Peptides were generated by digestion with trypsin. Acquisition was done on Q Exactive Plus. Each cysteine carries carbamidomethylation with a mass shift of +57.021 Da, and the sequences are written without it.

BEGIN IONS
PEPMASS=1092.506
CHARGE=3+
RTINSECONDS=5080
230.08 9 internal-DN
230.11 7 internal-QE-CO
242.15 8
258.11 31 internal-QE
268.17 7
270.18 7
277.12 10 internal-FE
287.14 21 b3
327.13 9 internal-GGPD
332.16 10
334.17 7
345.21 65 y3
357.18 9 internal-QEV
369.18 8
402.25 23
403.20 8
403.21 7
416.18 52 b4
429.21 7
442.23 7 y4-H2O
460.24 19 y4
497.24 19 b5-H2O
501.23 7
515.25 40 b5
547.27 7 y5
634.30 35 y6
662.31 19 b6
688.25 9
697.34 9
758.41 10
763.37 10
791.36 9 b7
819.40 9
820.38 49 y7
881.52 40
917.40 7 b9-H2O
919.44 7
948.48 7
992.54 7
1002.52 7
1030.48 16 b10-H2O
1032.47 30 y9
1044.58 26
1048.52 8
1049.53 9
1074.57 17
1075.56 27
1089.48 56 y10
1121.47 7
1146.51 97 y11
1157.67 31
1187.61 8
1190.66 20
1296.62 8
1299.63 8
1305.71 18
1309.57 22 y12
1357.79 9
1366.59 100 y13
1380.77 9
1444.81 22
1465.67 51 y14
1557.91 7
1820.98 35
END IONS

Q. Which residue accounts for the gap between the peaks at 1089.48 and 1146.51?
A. The residue matching the gap of 57.03 is glycine (G), residue mass 57.02.

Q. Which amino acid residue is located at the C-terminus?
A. Lysine, K.

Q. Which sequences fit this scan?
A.
#1 SAQEVFEGSIYSLADNVVGYGGPDWSSDPTK (high)

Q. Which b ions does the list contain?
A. b3, b4, b5, b6 and b7.

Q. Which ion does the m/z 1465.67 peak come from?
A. At m/z 1465.67: y14, corresponding to the last 14 residues (VGYGGPDWSSDPTK), charge 1+.

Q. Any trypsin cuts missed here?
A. None.

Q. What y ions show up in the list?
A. y3, y4, y5, y6, y7, y9, y10, y11, y12, y13 and y14.